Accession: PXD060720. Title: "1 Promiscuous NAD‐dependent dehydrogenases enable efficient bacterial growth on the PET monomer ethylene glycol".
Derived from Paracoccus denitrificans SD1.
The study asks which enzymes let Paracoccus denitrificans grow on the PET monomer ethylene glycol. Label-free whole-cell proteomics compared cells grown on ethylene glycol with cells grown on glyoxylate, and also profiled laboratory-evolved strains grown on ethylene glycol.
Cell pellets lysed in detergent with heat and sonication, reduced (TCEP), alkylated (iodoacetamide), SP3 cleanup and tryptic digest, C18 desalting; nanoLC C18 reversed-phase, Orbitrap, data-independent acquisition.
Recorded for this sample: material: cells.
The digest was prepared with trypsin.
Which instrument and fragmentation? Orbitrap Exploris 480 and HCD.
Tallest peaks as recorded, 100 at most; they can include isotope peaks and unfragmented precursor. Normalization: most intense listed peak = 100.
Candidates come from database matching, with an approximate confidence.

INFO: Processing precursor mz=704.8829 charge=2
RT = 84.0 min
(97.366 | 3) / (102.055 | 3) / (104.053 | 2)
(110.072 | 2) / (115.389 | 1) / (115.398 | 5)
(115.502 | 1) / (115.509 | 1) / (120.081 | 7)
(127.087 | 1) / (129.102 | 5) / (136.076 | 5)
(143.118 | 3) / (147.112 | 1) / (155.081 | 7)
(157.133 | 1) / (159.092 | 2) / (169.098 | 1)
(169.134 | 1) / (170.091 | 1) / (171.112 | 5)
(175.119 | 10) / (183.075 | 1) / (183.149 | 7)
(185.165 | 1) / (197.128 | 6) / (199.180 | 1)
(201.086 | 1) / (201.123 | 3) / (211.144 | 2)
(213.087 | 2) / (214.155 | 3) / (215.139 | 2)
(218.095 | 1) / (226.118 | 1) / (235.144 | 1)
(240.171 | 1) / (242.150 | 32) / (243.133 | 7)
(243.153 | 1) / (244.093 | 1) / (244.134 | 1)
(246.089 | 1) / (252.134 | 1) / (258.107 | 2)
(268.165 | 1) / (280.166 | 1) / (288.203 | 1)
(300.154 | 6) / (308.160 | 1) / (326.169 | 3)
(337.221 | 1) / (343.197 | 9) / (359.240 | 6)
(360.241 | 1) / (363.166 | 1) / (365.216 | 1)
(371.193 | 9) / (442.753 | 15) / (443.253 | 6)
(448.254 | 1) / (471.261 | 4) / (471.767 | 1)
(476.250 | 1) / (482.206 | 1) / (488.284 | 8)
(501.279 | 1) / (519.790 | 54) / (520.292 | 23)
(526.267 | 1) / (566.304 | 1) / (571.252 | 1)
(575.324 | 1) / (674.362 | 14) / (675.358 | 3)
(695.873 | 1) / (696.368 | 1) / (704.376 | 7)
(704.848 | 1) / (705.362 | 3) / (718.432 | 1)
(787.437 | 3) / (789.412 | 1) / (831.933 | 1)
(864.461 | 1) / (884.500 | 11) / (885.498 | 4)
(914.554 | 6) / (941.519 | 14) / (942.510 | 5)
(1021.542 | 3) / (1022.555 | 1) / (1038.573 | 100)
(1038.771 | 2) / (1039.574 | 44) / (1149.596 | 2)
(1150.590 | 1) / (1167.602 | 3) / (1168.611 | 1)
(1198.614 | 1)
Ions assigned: 175.119 y1, 288.203 y2, 359.240 y3, 488.284 y4, 674.362 y5, 884.500 y7, 442.753 y7 2+, 941.519 y8, 471.261 y8 2+, 1038.573 y9, 519.790 y9 2+, 242.150 b3, 371.193 b4, 1021.542 y9-NH3, 1149.596 y10-H2O, 214.155 a3, 343.197 a4, 695.873 prec-H2O 2+, 696.368 prec-NH3 2+, 127.087 int. PG-CO, 143.118 int. GL-CO, 155.081 int. PG, 171.112 int. GL, 183.075 int. EA-H2O, 183.149 int. PL-CO, 201.086 int. EA, 211.144 int. PL, 215.139 int. LE-CO, 243.133 int. LE, 252.134 int. PGP, 268.165 int. GPL, 300.154 int. GLE, 365.216 int. PGPL, 526.267 int. PLWE, 102.055 imm E, 159.092 imm W, 243.153 b3 iso1, 244.134 int. LE iso1, 360.241 y3 iso1, 443.253 y7 2+ iso1, 471.767 y8 2+ iso1, 520.292 y9 2+ iso1, 885.498 y7 iso1, 1039.574 y9 iso1, 1150.590 y10-H2O iso1
Peptide: AGLEPGPLWEAIR
Confidence: very strong, 99%
Other possibilities: n/a
Modifications: none; Molecular formula: C65H101N17O18; Cleavages seen: 9 of 12; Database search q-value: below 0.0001; Observed mass: 1407.751 Da